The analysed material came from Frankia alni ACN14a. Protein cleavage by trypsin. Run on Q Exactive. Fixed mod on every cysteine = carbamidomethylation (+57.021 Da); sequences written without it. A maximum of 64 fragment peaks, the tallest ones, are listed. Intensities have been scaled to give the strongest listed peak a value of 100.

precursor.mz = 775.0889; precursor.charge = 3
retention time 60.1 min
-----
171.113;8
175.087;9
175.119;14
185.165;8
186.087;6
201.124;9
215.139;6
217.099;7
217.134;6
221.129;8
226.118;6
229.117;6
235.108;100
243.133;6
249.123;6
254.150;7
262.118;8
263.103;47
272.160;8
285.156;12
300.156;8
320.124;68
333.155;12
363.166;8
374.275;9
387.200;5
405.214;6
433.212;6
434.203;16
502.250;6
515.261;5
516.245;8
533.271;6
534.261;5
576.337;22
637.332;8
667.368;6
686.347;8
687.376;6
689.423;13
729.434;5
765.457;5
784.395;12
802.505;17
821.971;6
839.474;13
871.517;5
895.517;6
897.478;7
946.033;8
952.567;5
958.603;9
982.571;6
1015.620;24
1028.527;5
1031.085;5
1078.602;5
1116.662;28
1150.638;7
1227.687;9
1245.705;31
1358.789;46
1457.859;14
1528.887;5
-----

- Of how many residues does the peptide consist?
  It contains 22 residues.

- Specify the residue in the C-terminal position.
  Lysine (K).

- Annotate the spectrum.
  374.275 y3
576.337 y5
689.423 y6
802.505 y7
958.603 y9
1015.620 y10
1116.662 y11
1245.705 y12
1358.789 y13
1457.859 y14
729.434 y14++
1528.887 y15
821.971 y16++
895.517 y17++
946.033 y18++
1031.085 y20++
263.103 b2
320.124 b3
433.212 b4
534.261 b5
1227.687 y12-H2O
516.245 b5-H2O
235.108 a2
405.214 a4
171.113 internal GL
186.087 internal NA
201.124 internal IS
215.139 internal LT
221.129 internal TF-CO
243.133 internal LE
249.123 internal TF
254.150 internal GLT-H2O
262.118 internal FN
272.160 internal GLT
285.156 internal NAV
333.155 internal FNA
363.166 internal TFN
434.203 internal TFNA

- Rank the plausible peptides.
  * DFGLTFNAVLETGGVLISDKVK | 99%

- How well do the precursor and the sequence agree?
  That is an error of -1.0 ppm, since the calculated m/z is 775.0896.

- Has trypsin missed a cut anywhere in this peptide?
  Missed cleavage count: 1; located after K20.